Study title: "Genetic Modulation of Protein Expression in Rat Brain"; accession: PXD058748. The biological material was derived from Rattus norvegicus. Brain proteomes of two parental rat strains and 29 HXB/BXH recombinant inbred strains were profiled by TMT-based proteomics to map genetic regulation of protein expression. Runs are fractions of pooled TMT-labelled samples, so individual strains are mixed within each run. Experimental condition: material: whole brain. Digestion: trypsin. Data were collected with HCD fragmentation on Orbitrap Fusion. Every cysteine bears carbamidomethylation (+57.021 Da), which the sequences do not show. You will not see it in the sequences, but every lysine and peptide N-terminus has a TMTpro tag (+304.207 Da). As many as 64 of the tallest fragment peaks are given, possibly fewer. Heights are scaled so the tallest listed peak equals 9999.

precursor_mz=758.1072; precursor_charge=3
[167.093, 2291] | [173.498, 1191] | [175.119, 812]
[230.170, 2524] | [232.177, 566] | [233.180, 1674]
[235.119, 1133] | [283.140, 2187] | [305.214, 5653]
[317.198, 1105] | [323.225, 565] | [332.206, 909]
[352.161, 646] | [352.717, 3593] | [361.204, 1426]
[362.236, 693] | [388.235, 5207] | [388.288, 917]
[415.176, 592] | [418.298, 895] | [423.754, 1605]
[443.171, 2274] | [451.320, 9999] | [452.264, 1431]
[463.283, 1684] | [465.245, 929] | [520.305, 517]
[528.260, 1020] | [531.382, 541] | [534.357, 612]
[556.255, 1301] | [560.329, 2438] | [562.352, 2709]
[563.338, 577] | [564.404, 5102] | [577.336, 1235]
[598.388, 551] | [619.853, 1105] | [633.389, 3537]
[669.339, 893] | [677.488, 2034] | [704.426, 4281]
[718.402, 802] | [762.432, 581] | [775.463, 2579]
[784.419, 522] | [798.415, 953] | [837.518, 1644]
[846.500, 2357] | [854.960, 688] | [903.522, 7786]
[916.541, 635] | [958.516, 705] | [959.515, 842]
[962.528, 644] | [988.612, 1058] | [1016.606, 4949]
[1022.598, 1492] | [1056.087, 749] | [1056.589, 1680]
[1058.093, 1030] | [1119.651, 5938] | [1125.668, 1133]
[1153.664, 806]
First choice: GTVAAAAGLHPGQCIIK (confident, 99%)
Mods: only the fixed ones; Elemental formula: C88[13C]14H172N24[15N]4O27S; Mass error: -0.9 ppm; Bonds covered: 15 of 16; Residues whose order the peaks leave open: G12-Q13
Fragment assignments: 235.119 [int. HP] | 283.140 [int. PGQ] | 305.214 [intact tag] | 362.236 [b(1)] | 443.171 [int. PGQC] | 451.320 [y(1)] | 463.283 [b(2)] | 534.357 [a(3)] | 556.255 [int. PGQCI] | 560.329 [y(7)^2] | 562.352 [b(3)] | 564.404 [y(2)] | 577.336 [b(10)^2] | 633.389 [b(4)] | 669.339 [int. PGQCII] | 677.488 [y(3)] | 704.426 [b(5)] | 718.402 [b(13)^2] | 775.463 [b(6)] | 798.415 [b(14)^2] | 837.518 [y(4)] | 846.500 [b(7)] | 854.960 [b(15)^2] | 903.522 [b(8)] | 988.612 [a(9)] | 1016.606 [b(9)] | 1022.598 [y(6)] | 1119.651 [y(7)] | 1125.668 [a(10)] | 1153.664 [b(10)]